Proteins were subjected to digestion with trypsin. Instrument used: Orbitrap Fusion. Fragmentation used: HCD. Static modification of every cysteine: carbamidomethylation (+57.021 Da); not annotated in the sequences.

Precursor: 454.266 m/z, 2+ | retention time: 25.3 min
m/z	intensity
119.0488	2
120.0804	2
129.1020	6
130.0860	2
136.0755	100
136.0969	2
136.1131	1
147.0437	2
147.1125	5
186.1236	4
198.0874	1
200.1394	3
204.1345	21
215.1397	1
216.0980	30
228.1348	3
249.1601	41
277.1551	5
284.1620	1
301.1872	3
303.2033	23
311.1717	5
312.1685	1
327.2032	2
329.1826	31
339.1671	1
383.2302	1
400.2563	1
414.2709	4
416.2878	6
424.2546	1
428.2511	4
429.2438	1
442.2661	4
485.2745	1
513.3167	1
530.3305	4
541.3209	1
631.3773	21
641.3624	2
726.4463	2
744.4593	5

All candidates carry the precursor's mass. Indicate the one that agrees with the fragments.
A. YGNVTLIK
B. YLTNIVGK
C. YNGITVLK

Answer: B
Matched b and y ion counts: 2 for A, 8 for B and 2 for C.

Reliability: 0.99
Annotation:
- y1-18, 129.10
- y1-17, 130.09
- Imm-Y, 136.08
- y1, 147.11
- y2-18, 186.12
- internal TN-18, 198.09
- internal NI-28, 200.14
- y2, 204.13
- internal LT, 215.14
- internal TN, 216.10
- internal NI, 228.13
- a2, 249.16
- b2, 277.16
- y3, 303.20
- internal LTN-18, 311.17
- internal NIV, 327.20
- internal LTN, 329.18
- y4, 416.29
- internal TNIV, 428.25
- internal LTNI, 442.27
- y5, 530.33
- y6, 631.38
- y7-18, 726.45
- y7, 744.46